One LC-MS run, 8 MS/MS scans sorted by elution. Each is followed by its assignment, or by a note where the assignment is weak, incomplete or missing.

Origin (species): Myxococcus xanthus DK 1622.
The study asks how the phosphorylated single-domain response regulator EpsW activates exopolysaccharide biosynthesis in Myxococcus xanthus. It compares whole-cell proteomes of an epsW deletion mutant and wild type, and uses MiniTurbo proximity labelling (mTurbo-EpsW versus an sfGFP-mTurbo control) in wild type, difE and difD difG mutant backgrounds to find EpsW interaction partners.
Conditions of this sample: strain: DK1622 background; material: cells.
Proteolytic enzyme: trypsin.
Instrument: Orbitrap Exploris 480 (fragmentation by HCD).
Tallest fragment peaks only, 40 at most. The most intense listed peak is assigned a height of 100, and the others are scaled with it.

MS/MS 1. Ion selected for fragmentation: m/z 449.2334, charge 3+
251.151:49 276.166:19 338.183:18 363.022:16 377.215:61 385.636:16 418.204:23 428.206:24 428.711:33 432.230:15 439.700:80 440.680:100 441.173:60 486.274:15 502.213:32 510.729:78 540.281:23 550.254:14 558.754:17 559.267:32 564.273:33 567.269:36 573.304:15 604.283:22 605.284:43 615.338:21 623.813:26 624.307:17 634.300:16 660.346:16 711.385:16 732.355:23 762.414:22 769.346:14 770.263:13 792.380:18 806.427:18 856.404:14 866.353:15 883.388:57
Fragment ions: 276.17 y2+ +TR, 377.22 y3+ +T, 540.28 y4+ +Y, 769.35 y6+ +DN, 883.39 y7+ +N, 510.73 y8++ +H, 567.27 y9++ +L, 623.81 y10++ +L, 806.43 b7+, 866.35 y7-NH3+, 502.21 y8-NH3++, 558.75 y9-NH3++, 338.18 b6-NH3++
Possible sequences:
1) VLLHNDNYTTR (confidence 99%)
Protein: ATP-dependent Clp protease adapter protein ClpS (clpS, Q1CZL3); Taxon: Myxococcus xanthus

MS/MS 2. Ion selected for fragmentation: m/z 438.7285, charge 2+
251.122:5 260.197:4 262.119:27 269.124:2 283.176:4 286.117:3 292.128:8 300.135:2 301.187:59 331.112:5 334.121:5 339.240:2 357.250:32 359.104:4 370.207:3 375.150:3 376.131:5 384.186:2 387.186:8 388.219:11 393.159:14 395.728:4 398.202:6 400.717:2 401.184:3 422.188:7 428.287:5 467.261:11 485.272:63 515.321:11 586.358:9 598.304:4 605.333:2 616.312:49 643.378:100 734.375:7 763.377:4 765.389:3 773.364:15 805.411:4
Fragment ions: 260.20 y2+ +LK, 605.33 y5+ +DMV, 734.38 y6+ +E, 805.41 y7+ +A
Possible sequences:
1) AAEDMVLK (confidence 90%)
Protein: GTPase Obg (obg, Q1DC95); Taxon: Myxococcus xanthus
Probably co-isolated: NFMPSPGK, 2+, precursor 439.22. Ions: 262.12 b2+, 301.19 y3+, 388.22 y4+, 393.16 b3+, 485.27 y5+, 616.31 y6+, 763.38 y7+

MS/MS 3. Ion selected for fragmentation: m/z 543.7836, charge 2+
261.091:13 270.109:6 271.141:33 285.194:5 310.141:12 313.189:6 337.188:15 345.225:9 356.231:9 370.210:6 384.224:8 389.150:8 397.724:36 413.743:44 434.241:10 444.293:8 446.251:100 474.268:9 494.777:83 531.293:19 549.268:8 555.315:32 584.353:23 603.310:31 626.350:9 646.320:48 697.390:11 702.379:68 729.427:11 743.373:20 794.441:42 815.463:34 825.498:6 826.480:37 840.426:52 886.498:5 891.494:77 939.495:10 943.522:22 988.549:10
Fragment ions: 345.23 y3+ +VAR, 444.29 y4+ +V, 729.43 y7+ +GDI, 826.48 y8+ +P, 413.74 y8++, 261.09 b2+ +ME
Possible sequences:
1) MEPGDIVVAR (confidence 90%)
Protein: Protein tyrosine phosphatase (MXAN_1963, Q1DAX5); Taxon: Myxococcus xanthus
Probably co-isolated: AAGAIVEEIGR, 2+, precursor 543.30. Ions: 271.14 b4+, 384.22 b5+, 474.27 y4+, 603.31 y5+, 702.38 y6+, 815.46 y7+, 886.50 y8+, 943.52 y9+

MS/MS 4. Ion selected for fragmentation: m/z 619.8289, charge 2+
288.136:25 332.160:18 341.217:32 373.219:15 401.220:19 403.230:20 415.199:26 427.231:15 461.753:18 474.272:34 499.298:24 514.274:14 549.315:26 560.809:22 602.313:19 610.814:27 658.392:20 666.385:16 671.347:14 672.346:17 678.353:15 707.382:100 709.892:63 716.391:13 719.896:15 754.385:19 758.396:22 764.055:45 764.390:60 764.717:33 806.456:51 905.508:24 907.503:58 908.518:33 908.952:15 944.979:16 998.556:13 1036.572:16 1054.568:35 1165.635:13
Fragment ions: 549.32 y5+, 707.38 y7+ +SA, 806.46 y8+ +V, 907.50 y9+ +T, 1054.57 y10+ +F, 332.16 b3+ +SPF, 415.20 b4-H2O+
Possible sequences:
1) SPFTVSAGGLFR (confidence 90%)
Protein: Thrombospondin type 3 repeat family protein (MXAN_1334, Q1DCN2); Taxon: Myxococcus xanthus

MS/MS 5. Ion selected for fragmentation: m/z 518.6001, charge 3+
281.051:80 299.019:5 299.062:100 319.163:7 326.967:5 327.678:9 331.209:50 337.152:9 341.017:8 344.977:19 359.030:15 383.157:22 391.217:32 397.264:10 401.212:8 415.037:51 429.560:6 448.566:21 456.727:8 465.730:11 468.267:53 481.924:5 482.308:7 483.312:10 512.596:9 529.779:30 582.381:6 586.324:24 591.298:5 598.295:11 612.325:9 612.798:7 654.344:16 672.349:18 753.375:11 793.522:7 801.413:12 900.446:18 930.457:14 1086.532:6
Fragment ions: 331.21 y3+ +VGR, 468.27 y4+ +H, 654.34 y5+ +W, 327.68 y5++, 801.41 y6+ +F, 401.21 y6++, 930.46 y7+ +E, 465.73 y7++, 529.78 y8++ +K, 586.32 y9++ +L, 429.56 y10+++ +D, 672.35 y11++ +G, 448.57 y11+++, 383.16 b4+, 753.38 b7+ +LKE, 900.45 b8+ +F, 1086.53 b9+ +W, 319.16 y5-NH3++, 456.73 y7-H2O++, 512.60 precursor-H2O+++
Possible sequences:
1) [Gln->pyro-Glu]-QVGDLKEFWHVGR (confidence 99%)
Protein: 2-oxoglutarate-dependent ethylene/succinate-forming enzyme (MXAN_1466, Q1DCA0); Taxon: Myxococcus xanthus

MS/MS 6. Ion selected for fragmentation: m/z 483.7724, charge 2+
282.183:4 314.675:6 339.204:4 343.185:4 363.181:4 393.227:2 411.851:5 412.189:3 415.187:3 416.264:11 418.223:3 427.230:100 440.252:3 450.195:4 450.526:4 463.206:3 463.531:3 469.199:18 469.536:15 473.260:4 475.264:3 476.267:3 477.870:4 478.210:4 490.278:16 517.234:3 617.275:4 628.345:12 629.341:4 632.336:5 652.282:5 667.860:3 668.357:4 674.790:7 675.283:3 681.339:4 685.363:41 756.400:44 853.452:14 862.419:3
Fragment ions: 628.35 y6+, 314.68 y6++, 685.36 y7+ +G, 343.19 y7++, 756.40 y8+ +A, 853.45 y9+ +P, 427.23 y9++, 282.18 b3+ +IPA, 339.20 b4+ +G, 418.22 y9-H2O++, 475.26 precursor-NH3++
Possible sequences:
1) IPAGVHTGSK (confidence 90%)
Protein: Chaperone protein DnaJ (dnaJ, Q8KRC9); Taxon: Myxococcus xanthus

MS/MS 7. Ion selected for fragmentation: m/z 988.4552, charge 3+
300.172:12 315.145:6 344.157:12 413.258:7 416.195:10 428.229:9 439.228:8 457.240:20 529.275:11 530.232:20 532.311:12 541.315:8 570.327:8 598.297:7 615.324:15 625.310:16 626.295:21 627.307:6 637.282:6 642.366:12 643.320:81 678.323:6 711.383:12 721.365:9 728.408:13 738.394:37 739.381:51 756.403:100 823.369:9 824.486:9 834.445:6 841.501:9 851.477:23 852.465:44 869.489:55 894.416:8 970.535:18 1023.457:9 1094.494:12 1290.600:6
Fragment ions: 637.28 y5+, 823.37 y6+ +W, 894.42 y7+ +A, 1023.46 y8+ +E, 1094.49 y9+ +A, 1290.60 y11+ +PV
Possible sequences:
1) GDSEGTRPPDASLAFDGPVAEAWGEEFR (confidence 60%)
2) none of these (confidence 40%)

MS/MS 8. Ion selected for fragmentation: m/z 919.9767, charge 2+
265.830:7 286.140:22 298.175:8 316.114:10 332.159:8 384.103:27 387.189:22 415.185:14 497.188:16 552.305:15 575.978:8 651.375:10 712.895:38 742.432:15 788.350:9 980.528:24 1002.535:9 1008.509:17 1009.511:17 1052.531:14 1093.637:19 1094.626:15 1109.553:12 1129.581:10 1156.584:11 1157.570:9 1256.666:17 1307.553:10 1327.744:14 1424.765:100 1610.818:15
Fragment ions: 552.31 y4+, 651.38 y5+ +V, 980.53 y8+ +SEL, 1256.67 y10+ +YL, 1424.77 y12+ +PA, 712.90 y12++, 1610.82 y14+ +GE, 286.14 b3+ +VEG, 415.19 b4+ +E, 387.19 a4+, 316.11 int EGE, 332.16 int PAY
Possible sequences:
1) VEGEPAYLSELVELYK (confidence 90%)
Protein: Fused isobutyryl-CoA mutase (icmF, Q1DA41); Taxon: Myxococcus xanthus